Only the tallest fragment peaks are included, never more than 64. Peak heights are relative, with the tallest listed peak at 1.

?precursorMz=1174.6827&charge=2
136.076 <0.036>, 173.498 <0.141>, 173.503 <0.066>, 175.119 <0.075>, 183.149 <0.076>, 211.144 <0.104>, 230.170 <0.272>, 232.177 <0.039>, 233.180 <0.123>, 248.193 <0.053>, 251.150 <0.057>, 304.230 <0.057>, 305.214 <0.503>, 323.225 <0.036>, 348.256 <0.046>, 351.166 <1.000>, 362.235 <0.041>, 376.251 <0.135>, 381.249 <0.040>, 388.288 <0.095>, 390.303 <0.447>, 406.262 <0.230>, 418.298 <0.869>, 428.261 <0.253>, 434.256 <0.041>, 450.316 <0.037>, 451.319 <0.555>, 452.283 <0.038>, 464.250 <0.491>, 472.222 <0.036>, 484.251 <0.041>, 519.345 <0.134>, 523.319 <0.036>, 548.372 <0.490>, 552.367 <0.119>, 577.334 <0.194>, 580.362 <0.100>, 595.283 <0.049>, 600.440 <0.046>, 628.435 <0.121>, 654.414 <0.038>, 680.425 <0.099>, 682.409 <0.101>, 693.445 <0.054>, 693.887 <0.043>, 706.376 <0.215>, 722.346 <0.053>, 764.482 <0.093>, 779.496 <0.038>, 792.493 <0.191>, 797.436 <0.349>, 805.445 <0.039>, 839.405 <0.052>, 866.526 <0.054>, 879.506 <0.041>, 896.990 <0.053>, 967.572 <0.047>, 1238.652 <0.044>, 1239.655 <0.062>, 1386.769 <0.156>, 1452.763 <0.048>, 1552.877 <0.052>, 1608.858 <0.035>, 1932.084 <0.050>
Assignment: [+304.2071]-IPIIGVGGVSSGQDALEK[+304.2071]
Match probability: 90%
Formula: C92[13C]14H180N22[15N]4O32
Theoretical neutral mass: 2347.3608 Da
Error: -4.2 ppm
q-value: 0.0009
Protein match: Dihydroorotate dehydrogenase (quinone), mitochondrial (Dhodh, Q63707)
Location: 327-344
Labelled peaks:
| m/z | ion |
|---|---|
| 305.214 | whole tag |
| 381.249 | int(PIIG) |
| 390.303 | a1+ |
| 418.298 | b1+ |
| 451.319 | y1+ |
| 580.362 | y2+ |
| 600.440 | a3+ |
| 628.435 | b3+ |
| 693.445 | y3+ |
| 764.482 | y4+ |
| 879.506 | y5+ |
| 1238.652 | y9+ |
| 1239.655 | y9+ isotope |

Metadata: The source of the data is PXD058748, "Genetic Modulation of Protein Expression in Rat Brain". The material is from Rattus norvegicus. Experimental condition: material: whole brain. Proteolysis: trypsin. Acquired on Orbitrap Fusion with HCD.